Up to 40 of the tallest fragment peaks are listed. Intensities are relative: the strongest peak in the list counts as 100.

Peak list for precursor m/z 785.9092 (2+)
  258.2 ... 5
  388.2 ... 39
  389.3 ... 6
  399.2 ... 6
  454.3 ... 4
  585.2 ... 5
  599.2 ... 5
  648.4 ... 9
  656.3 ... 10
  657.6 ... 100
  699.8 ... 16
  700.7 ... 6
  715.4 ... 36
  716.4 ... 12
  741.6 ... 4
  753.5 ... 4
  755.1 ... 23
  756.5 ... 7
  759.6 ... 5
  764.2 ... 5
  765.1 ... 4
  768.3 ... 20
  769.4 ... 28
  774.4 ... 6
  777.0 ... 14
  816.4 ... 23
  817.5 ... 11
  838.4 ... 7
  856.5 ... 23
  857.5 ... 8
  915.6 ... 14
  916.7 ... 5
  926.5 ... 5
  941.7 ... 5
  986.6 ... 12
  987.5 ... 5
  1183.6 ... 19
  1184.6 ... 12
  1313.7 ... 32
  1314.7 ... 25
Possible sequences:
#1 [Carbamidomethyl]-ISPTEAVTPMVPSGK 0.90
Molecular formula: C68H115N17O23S
Calculated mass: 1569.8072 Da
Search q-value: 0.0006
Source protein: Acetolactate synthase (ilvB, A0A0H3K9N7)
Position in protein: 567-581
Taxon: Staphylococcus aureus
Measured neutral mass: 1569.804 Da
Ion assignments: 258.2 = b2+, 388.2 = y4+, 389.3 = y4+ isotope, 585.2 = b5+, 648.4 = y13-H2O++, 656.3 = b6+, 657.6 = y13++, 715.4 = y7+, 716.4 = y7+ isotope, 777.0 = prec-H2O++, 816.4 = y8+, 817.5 = y8+ isotope, 838.4 = b8-H2O+, 856.5 = b8+, 857.5 = b8+ isotope, 915.6 = y9+, 916.7 = y9+ isotope, 986.6 = y10+, 987.5 = y10+ isotope, 1183.6 = b11+, 1184.6 = b11+ isotope, 1313.7 = y13+, 1314.7 = y13+ isotope

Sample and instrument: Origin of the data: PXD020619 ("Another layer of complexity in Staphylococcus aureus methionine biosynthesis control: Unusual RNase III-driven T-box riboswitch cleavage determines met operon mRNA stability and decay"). Organism: Staphylococcus aureus subsp. aureus str. Newman. Sample conditions: strain: Newman; material: cells; medium: chemically defined medium without methionine; treatment: methionine addition after methionine deprivation; dose: 10 mM methionine; time: 240 min after methionine addition; method: Orbitrap Elite, label-free. The digesting enzyme was trypsin. Fragmented using CID. Fragments were measured at unit resolution, so match them within 0.5 m/z.